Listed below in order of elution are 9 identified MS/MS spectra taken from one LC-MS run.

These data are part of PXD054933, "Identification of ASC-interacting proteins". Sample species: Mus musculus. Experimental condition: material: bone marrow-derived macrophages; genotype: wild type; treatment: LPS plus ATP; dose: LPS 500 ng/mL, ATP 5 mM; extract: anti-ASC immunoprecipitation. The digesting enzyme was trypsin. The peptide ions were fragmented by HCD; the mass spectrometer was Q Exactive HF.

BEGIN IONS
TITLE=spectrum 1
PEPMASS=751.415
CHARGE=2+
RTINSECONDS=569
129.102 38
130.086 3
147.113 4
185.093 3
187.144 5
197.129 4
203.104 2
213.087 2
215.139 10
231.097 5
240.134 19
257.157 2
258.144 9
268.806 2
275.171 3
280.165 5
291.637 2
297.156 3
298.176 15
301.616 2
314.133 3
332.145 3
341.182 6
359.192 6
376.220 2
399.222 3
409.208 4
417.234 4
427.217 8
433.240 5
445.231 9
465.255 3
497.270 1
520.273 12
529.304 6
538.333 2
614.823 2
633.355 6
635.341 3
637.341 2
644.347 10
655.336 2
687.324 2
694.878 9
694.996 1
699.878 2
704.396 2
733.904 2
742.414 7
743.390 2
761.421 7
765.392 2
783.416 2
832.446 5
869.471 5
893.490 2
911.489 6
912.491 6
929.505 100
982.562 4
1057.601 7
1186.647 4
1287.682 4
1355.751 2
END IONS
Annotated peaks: y10+ (929.505) | y1-H2O+ (129.102) | b3-H2O+ (298.176) | y5+ (520.273) | y13++ (644.347) | b2+ (215.139) | b4+ (445.231) | y2-NH3+ (258.144) | y14++ (694.878) | b4-H2O+ (427.217) | y11+ (1057.601) | prec-H2O++ (742.414) | y8+ (761.421) | y11++ (529.304) | y10-NH3+ (912.491) | y3-NH3+ (359.192) | y10-H2O+ (911.489) | y6+ (633.355) | a2+ (187.144) | int TE (231.097) | y9+ (832.446) | y4+ (433.240) | b9+ (869.471) | y1+ (147.113) | y13+ (1287.682) | y12+ (1186.647) | b2-H2O+ (197.129) | b10+ (982.562) | a4+ (417.234) | int TTE (332.145) | int PAGA (297.156) | y13-H2O++ (635.341) | y1-NH3+ (130.086) | int TT-H2O (185.093) | y10++ (465.255) | int TTE-H2O (314.133) | y2+ (275.171) | int TT (203.104) | y7+ (704.396) | y3+ (376.220) | int TE-H2O (213.087) | int PAGAIS (497.270)
Leading candidate: ITTEKPAGAISGTQK (confidence 99%)

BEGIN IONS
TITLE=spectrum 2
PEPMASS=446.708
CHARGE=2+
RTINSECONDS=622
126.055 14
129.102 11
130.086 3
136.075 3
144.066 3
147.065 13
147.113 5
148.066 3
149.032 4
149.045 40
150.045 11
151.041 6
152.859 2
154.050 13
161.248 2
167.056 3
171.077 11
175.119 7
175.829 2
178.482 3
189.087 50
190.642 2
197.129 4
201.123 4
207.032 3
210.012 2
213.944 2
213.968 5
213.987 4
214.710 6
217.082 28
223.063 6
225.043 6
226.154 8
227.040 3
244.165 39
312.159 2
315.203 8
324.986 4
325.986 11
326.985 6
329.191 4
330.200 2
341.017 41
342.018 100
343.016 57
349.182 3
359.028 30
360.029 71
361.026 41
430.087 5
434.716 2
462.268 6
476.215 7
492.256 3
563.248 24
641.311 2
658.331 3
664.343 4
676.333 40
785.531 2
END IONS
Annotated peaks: a2+ (189.087) | y6+ (676.333) | y2+ (244.165) | b2+ (217.082) | y5+ (563.248) | y1-H2O+ (129.102) | y2-H2O+ (226.154) | y3+ (315.203) | y4+ (476.215) | y1+ (147.113) | y1-NH3+ (130.086) | b3-H2O+ (312.159)
Leading candidate: SELSC[+58.0055]APK (confidence 90%)

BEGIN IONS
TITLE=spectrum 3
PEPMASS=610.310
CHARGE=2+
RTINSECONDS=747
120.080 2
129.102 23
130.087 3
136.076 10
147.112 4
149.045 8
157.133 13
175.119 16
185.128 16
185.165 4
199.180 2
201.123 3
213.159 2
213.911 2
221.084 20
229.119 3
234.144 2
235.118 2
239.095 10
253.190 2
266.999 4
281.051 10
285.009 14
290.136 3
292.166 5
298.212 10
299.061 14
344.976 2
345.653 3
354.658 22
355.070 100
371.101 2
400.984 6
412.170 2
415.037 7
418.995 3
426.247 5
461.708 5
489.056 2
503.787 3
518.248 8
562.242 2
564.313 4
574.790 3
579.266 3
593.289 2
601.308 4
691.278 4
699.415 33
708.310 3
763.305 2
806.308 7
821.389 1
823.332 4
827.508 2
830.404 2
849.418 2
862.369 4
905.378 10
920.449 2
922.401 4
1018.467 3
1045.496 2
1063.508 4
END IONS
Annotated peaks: y5++ (354.658) | b2+ (185.128) | y1+ (175.119) | a2+ (157.133) | b3+ (298.212) | y7-NH3+ (905.378) | y8++ (518.248) | y6-NH3+ (806.308) | y7++ (461.708) | y7+ (922.401) | y6+ (823.332) | y5-NH3+ (691.278) | prec-H2O++ (601.308) | y8-NH3+ (1018.467) | y5-H2O++ (345.653) | y9++ (574.790) | y5+ (708.310) | y4+ (579.266) | b9+ (1045.496) | y6++ (412.170) | y4-NH3+ (562.242)
Leading candidate: ALIVDESC[+58.0055]RR (confidence 90%)

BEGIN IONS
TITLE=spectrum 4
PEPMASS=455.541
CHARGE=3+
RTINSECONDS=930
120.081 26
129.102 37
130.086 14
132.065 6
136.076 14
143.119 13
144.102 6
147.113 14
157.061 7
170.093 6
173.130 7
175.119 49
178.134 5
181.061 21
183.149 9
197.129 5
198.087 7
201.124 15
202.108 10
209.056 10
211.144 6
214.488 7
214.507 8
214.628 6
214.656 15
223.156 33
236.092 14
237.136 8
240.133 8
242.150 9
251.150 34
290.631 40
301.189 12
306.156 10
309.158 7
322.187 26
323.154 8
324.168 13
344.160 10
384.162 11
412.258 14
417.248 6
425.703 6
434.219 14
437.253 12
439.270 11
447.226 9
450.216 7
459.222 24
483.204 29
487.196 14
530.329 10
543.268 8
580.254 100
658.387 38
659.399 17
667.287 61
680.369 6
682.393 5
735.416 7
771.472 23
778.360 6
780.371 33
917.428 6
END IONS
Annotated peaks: y4+ (580.254) | y5+ (667.287) | y1+ (175.119) | y4++ (290.631) | y6+ (780.371) | y3+ (483.204) | y2+ (322.187) | immonium F (120.081) | y7++ (459.222) | int SVH (324.168) | int SVHL (437.253) | int SVH-H2O (306.156) | y9-H2O++ (543.268) | b2-CH4SO+ (198.087) | y7-H2O++ (450.216) | y7+ (917.428)
Leading candidate: NM[+15.9949]SVHLSPC[+58.0055]FR (confidence 90%)

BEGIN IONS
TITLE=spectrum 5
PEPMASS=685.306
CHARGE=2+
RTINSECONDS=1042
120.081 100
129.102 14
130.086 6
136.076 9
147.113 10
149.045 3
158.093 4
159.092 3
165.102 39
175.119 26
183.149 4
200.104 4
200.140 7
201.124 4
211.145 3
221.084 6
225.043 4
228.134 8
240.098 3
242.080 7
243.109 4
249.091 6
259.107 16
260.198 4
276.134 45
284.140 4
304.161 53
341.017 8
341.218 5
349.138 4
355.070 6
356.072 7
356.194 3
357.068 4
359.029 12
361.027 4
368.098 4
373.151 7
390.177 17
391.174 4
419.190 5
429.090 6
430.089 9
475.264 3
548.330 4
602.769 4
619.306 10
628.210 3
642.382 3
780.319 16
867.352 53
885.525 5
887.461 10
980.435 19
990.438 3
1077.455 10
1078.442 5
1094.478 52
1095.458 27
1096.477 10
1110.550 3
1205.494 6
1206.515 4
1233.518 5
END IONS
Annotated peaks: immonium F (120.081) | y7+ (867.352) | y2+ (304.161) | y9+ (1094.478) | b2+ (276.134) | y1+ (175.119) | y8+ (980.435) | b3+ (390.177) | b2-NH3+ (259.107) | y6+ (780.319) | y9-NH3+ (1077.455) | y5+ (619.306) | int NL (228.134) | int NL-CO (200.140) | b3-NH3+ (373.151) | y3+ (419.190) | int QN (243.109) | y10-H2O++ (602.769) | y1-NH3+ (158.093) | int LS (201.124) | int QNL (356.194)
Leading candidate: FQNLSC[+58.0055]SLDER (confidence 90%)

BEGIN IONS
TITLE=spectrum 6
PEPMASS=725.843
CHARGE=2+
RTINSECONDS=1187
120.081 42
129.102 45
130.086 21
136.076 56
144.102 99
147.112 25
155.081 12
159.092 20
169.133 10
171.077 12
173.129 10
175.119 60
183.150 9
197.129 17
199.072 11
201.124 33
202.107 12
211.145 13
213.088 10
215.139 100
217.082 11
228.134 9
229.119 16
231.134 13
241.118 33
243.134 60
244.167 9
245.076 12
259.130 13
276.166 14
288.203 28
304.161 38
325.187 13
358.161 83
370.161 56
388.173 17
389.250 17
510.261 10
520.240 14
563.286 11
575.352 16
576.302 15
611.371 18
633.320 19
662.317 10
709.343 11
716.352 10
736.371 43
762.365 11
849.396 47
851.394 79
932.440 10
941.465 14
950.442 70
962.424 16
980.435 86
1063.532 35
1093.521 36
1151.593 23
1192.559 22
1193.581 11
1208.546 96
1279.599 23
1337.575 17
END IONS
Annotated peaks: a2+ (215.139) | y10+ (1208.546) | y8+ (980.435) | b3+ (358.161) | y7+ (851.394) | y1+ (175.119) | b2+ (243.134) | y6+ (736.371) | y9+ (1093.521) | y3+ (389.250) | y5+ (575.352) | y8-H2O+ (962.424) | y2+ (276.166)
Leading candidate: LEDLEDC[+58.0055]SVLTR (confidence 90%)

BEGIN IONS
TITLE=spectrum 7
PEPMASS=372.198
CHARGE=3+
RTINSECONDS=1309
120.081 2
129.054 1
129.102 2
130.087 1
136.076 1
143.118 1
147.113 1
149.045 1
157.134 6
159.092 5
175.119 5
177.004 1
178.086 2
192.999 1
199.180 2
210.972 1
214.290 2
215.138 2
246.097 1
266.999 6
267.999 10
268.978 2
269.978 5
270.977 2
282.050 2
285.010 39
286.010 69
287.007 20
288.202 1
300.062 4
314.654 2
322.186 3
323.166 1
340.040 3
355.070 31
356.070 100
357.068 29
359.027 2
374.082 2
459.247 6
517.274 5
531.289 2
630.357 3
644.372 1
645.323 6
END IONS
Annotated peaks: y4+ (645.323) | y3+ (459.247) | a2+ (157.134) | y1+ (175.119) | immonium W (159.092) | y2+ (322.186) | immonium F (120.081) | y4-NH3++ (314.654) | y4++ (323.166)
Leading candidate: ALDGLWHFR (confidence 90%)

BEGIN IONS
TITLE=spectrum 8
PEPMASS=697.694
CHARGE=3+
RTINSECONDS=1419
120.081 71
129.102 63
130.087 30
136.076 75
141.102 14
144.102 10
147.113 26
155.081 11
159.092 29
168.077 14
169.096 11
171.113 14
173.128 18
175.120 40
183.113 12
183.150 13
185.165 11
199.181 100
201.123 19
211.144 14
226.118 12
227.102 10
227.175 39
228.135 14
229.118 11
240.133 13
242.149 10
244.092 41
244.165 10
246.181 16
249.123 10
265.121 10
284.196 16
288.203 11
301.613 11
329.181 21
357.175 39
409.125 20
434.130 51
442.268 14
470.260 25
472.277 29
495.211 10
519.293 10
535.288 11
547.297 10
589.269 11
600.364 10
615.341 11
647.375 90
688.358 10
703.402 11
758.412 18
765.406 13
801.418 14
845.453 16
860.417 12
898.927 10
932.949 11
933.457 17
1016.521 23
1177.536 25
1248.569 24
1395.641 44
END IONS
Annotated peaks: a2+ (199.181) | immonium F (120.081) | y1-H2O+ (129.102) | y12+ (1395.641) | int GAD (244.092) | int LGAD (357.175) | b2+ (227.175) | y1-NH3+ (130.087) | y4+ (472.277) | y1+ (147.113) | y10+ (1177.536) | b5+ (470.260) | y11+ (1248.569) | y9+ (1016.521) | y17++ isotope (933.457) | b3+ (284.196) | y2+ (246.181) | a5+ (442.268) | y15-NH3++ (860.417) | y17++ (932.949) | y10++ (589.269) | y5+ (600.364) | int LGA (242.149)
Leading candidate: ILGADLIFAC[+58.0055]GETEKPEVK (confidence 90%)

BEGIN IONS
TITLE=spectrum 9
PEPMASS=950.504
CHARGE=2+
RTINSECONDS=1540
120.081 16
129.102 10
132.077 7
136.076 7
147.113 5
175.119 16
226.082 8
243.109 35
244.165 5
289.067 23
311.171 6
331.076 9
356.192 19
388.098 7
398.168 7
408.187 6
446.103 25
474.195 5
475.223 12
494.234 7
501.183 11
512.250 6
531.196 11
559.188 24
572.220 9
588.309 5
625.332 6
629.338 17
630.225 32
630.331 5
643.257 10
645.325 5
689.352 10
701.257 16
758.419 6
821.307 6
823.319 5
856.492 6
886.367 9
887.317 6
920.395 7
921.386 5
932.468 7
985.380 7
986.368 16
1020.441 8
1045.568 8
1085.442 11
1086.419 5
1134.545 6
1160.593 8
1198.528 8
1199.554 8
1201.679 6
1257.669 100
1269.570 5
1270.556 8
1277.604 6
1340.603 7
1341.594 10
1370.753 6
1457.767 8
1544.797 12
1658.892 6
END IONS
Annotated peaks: y10+ (1257.669) | b2+ (243.109) | b3+ (356.192) | y10++ (629.338) | y1+ (175.119) | y13+ (1544.797) | y12+ (1457.767) | y9+ (1160.593) | b2-NH3+ (226.082) | immonium Y (136.076) | y11+ (1370.753) | b5-H2O+ (512.250) | b6-H2O+ (625.332)
Leading candidate: NQLSSLPPYIC[+58.0055]QLPLR (confidence 90%)